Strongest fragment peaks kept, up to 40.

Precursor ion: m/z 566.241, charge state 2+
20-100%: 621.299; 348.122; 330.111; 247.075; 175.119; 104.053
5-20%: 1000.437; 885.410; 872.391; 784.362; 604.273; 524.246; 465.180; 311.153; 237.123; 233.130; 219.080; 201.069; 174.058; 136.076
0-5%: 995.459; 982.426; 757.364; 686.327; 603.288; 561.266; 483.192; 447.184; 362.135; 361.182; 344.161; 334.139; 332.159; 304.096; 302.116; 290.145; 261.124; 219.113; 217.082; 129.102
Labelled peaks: 104.053 is imm M | 136.076 is imm Y | 175.119 is y(1) | 217.082 is int. DT | 219.080 is a(2) | 233.130 is int. YP-CO | 247.075 is b(2) | 261.124 is int. YP | 290.145 is y(2) | 311.153 is y(5)^2+ | 330.111 is b(3)-H2O | 332.159 is int. PYA | 348.122 is b(3) | 361.182 is y(3) | 447.184 is int. PYAD | 524.246 is y(4) | 603.288 is y(5)-H2O | 604.273 is y(5)-NH3 | 621.299 is y(5) | 784.362 is y(6) | 885.410 is y(7) | 982.426 is y(8)-H2O | 1000.437 is y(8)
Putative IDs: {"MDTYPYADR": 0.99}
Formula: C49H70N12O17S
Monoisotopic mass: 1130.4703 Da
Explained intensity: 85%
From protein: Putative glycosyl hydrolase, family 13 (PBR_0338, D8DXY9)
Protein positions: 352-360
Order taken from the database: none

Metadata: Material from Segatella baroniae B14 was analysed. The sample: strain: B14; material: cells; medium: M2-B. Enzyme: trypsin. How were the spectra acquired? On Q Exactive HF, using HCD.